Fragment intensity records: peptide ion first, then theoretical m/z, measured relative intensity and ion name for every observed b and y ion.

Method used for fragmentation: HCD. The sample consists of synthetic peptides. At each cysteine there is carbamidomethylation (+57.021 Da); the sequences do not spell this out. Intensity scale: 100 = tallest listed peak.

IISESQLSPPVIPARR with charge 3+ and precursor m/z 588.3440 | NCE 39
768.928; 100 y14^2
453.288; 64 y8^2
660.891; 41 y12^2
175.119; 34 y1
496.804; 34 y9^2
905.568; 28 y8
499.310; 26 y4
227.175; 24 b2
404.761; 19 y7^2
808.515; 17 y7
553.346; 13 y10^2
825.470; 13 y15^2
992.600; 13 y9
725.412; 10 y13^2
617.375; 7 y11^2
612.394; 7 y5
314.207; 5 b3
1105.684; 4 y10
711.462; 4 y6
250.159; 3 y4^2
306.701; 2 y5^2
331.220; 1 y2
443.250; 1 b4
402.257; 1 y3
356.235; 1 y6^2

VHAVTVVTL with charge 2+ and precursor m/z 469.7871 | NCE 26
233.150; 100 y2
607.356; 81 b6
706.425; 75 b7
132.102; 32 y1
404.240; 19 b8^2
508.288; 16 b5
807.472; 14 b8
308.172; 12 b3
407.240; 11 b4
237.135; 10 b2
353.716; 6 b7^2
332.218; 3 y3
304.182; 1 b6^2

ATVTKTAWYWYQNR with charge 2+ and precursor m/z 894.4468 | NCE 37
1287.591; 100 y9
1186.543; 74 y8
1115.506; 69 y7
929.426; 54 y6
766.363; 45 y5
173.092; 30 b2
1415.686; 29 y10
580.284; 24 y4
175.119; 24 y1
1516.733; 21 y11
373.208; 17 b4
289.162; 13 y2
417.220; 12 y3
602.351; 9 b6
1615.802; 3 y12
272.160; 3 b3
673.388; 2 b7

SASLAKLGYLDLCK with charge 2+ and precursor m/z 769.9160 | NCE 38
307.143; 100 y2
246.108; 65 b3
868.423; 50 y7
159.076; 49 b2
420.228; 39 y3
981.507; 38 y8
535.254; 30 y4
147.113; 25 y1
648.339; 24 y5
1109.602; 22 y9
671.409; 21 b7
1180.639; 17 y10
430.230; 16 b5
811.402; 12 y6
359.193; 11 b4
1119.604; 9 b11
728.430; 6 b8
891.493; 6 b9
558.325; 5 b6
555.305; 5 y9^2
1004.578; 2 b10
690.881; 1 y12^2

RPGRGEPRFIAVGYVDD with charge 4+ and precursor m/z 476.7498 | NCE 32
697.394; 100 b13^2
465.265; 88 b13^3
519.620; 83 b14^3
134.045; 76 y1
590.985; 52 b16^3
249.072; 52 y2
778.926; 50 b14^2
552.642; 14 b15^3
619.349; 10 b11^2
327.178; 9 b6^2
413.235; 8 b11^3
446.258; 8 b12^3
668.883; 8 b12^2

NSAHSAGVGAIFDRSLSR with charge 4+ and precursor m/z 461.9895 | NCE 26
561.307; 100 y10^2
440.735; 51 y7^2
497.277; 39 y8^2
532.796; 20 y9^2
625.269; 18 b7
718.386; 15 y14^2
577.636; 13 y17^3
639.352; 11 y12^2
524.946; 8 y15^3
331.854; 7 y8^3
309.688; 7 y5^2
548.625; 5 y16^3
610.841; 5 y11^2
367.201; 4 y6^2
175.119; 4 y1
497.210; 2 b5
674.870; 2 y13^2
724.337; 2 b8
374.540; 2 y10^3
202.082; 1 b2
781.359; 1 b9

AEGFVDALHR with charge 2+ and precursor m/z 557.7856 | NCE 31
611.326; 100 y5
914.484; 92 y8
710.394; 85 y6
201.087; 62 b2
496.299; 47 y4
258.108; 44 b3
457.746; 40 y8^2
175.119; 23 y1
312.178; 20 y2
857.463; 15 y7
425.262; 15 y3
405.177; 13 b4
355.701; 13 y6^2
429.235; 10 y7^2
522.267; 10 y9^2
504.245; 4 b5
1043.527; 2 y9
306.167; 2 y5^2
619.272; 2 b6
940.452; 1 b9
690.309; 1 b7
803.393; 1 b8

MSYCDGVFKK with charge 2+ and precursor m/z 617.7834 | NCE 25
508.747; 100 y8^2
552.263; 74 y9^2
1016.487; 56 y8
853.424; 51 y7
1103.519; 50 y9
578.366; 38 y5
219.080; 33 b2
693.393; 27 y6
147.113; 24 y1
657.201; 21 b5
422.276; 18 y3
275.208; 13 y2
813.291; 8 b7
382.143; 6 b3
960.359; 6 b8
542.174; 5 b4
1088.454; 2 b9
427.215; 2 y7^2

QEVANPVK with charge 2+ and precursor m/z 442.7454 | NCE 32
343.234; 100 y3
528.314; 98 y5
627.382; 70 y6
147.113; 45 y1
457.277; 40 y4
258.108; 11 b2
542.257; 11 b5
756.425; 10 y7
246.181; 10 y2
314.195; 6 y6^2
357.177; 4 b3
639.310; 1 b6
428.214; 1 b4

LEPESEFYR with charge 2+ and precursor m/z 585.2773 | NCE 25
464.214; 100 y7^2
927.421; 24 y7
243.134; 12 b2
701.325; 6 y5
830.368; 2 y6
485.251; 1 y3
614.293; 1 y4
338.182; 1 y2
175.119; 1 y1
528.735; 1 y8^2
1056.463; 1 y8
469.229; 1 b4
415.688; 1 y6^2
685.304; 1 b6
340.187; 1 b3
556.261; 1 b5
351.166; 1 y5^2
832.372; 1 b7

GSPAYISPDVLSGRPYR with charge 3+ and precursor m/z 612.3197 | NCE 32
761.904; 100 y13^2
623.831; 91 y11^2
680.373; 81 y12^2
797.423; 56 y14^2
580.315; 34 y10^2
474.275; 29 y8^2
845.949; 11 y15^2
313.151; 9 b4
175.119; 6 y1
435.235; 5 y3
476.214; 5 b5
242.114; 4 b3
145.061; 3 b2
531.788; 2 y9^2
1159.622; 2 y10
735.390; 2 y6
947.542; 1 y8
589.298; 1 b6
848.474; 1 y7
424.741; 1 y7^2
1246.654; 1 y11
368.198; 1 y6^2
1062.569; 1 y9
1400.717; 1 b14

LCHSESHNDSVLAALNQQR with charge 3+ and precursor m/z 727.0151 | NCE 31
800.437; 100 y7
913.521; 74 y8
584.228; 70 b10^2
729.400; 62 y6
658.363; 36 y5
540.712; 35 b9^2
545.279; 31 y4
725.823; 30 b13^2
633.762; 27 b11^2
953.462; 26 y17^2
690.304; 20 b12^2
274.122; 19 b2
175.119; 17 y1
483.198; 9 b8^2

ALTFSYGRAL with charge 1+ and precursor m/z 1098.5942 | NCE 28
896.462; 100 b8
967.500; 50 b9
579.325; 14 y5
416.262; 13 y4
813.425; 12 y7
683.340; 10 b6